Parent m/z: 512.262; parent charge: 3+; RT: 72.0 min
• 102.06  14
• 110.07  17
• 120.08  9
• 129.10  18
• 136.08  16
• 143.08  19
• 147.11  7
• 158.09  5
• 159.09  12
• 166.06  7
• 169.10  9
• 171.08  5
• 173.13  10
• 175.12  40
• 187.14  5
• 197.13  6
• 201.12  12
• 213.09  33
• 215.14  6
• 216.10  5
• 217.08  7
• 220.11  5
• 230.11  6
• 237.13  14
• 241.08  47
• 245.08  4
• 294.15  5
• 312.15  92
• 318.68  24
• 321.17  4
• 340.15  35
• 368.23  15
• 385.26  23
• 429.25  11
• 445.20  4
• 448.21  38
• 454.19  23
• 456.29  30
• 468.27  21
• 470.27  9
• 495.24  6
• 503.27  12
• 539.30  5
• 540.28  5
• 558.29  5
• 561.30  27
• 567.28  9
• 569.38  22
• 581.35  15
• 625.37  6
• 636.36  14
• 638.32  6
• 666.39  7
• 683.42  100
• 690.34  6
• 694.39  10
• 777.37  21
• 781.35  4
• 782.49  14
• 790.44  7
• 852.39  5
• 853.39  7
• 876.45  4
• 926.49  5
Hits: {"TQNTITVSELGSER": "confident"}
PTMs: none | Monoisotopic mass: 1533.7635 Da | Bonds covered: 9 of 13 | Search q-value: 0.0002 | Source protein: Phospholipid-transporting ATPase IC (Atp8b1, Q148W0) | Protein's organism: Mus musculus | Neutral mass: 1533.764 Da | Residues the ladder does not order: T1-Q2, N3-T4, G11-E13
Annotation: imm. E at 102.06; y1-NH3 at 158.09; y1 at 175.12; b2-NH3 at 213.09; y4-NH3^2 at 216.10; b2 at 230.11; b4 at 445.20; y4 at 448.21; b5-H2O at 540.28; b5 at 558.29; y5 at 561.30; y6 at 690.34; y7 at 777.37; y8 at 876.45

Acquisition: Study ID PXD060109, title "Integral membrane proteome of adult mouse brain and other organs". The sample was obtained from Mus musculus. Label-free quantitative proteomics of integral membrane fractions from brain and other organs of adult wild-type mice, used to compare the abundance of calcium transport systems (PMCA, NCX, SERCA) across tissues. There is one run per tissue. Recorded for this sample: genotype: wild type; material: intestine; extract: integral membrane fraction (carbonate-extracted); time: adult. The digestion used trypsin.